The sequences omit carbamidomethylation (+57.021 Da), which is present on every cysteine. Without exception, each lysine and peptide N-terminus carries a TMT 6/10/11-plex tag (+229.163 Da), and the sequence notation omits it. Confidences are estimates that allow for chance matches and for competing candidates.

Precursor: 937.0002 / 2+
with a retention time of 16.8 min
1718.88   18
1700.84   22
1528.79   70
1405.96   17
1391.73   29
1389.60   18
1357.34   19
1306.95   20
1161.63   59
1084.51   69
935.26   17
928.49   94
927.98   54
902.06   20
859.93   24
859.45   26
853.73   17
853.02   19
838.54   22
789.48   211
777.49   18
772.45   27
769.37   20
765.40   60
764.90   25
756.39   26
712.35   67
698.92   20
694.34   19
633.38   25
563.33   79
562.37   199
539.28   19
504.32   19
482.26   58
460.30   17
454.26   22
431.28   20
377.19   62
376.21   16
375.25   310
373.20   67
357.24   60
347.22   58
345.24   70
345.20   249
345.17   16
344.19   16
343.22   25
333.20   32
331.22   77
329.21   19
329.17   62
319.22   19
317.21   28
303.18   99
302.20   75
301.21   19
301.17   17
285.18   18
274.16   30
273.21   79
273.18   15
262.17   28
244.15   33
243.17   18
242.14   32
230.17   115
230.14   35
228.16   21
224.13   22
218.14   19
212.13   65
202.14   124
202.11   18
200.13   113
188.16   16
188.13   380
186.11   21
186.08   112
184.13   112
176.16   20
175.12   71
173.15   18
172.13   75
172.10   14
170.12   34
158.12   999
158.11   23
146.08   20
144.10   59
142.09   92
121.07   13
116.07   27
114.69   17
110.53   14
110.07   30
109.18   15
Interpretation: DHTEGLSDKEQR (0.98)
Modified residues: only the fixed ones
Elemental formula: C72[13C]8H131N21[15N]2O28
Error: +6.2 ppm
Intensity explained: 24%
Protein: Methylmalonic aciduria type A homolog, mitochondrial (Mmaa, Q8C7H1)
Position in protein: 70-81
Organism: Mus musculus
Precursor neutral mass: 1871.986 Da
Residues whose order the peaks leave open: T3-E4, L6-D8, K9-E10
Fragment annotation: imm H = 110.07, y1 = 175.12, whole tag = 230.17, y2 = 303.18, b1 = 345.20, a2 = 454.26, b2 = 482.26, b4-H2O = 694.34, b4 = 712.35, y11-NH3 2+ = 756.39, y11 2+ = 764.90, b5 = 769.37, y4-NH3 = 772.45, y4 = 789.48, p-H2O 2+ = 927.98, p-NH3 2+ = 928.49, b8 = 1084.51, y8 = 1161.63, y10 = 1391.73, y11 = 1528.79

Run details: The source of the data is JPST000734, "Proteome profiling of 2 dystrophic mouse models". organism=Mus musculus. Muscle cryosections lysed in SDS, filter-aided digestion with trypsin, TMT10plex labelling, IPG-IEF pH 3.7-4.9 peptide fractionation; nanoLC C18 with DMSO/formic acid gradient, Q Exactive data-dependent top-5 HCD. The sample: strain: C57BL/6 background; material: tibialis anterior muscle; health: mixed: healthy and Duchenne muscular dystrophy models; time: 16 weeks of age; multiplexed genotypes: wild type, mdx, mdx52 (3 mice each); fraction: IEF fraction 59. Digested with trypsin. Precursors were fragmented using HCD; instrument: Q Exactive.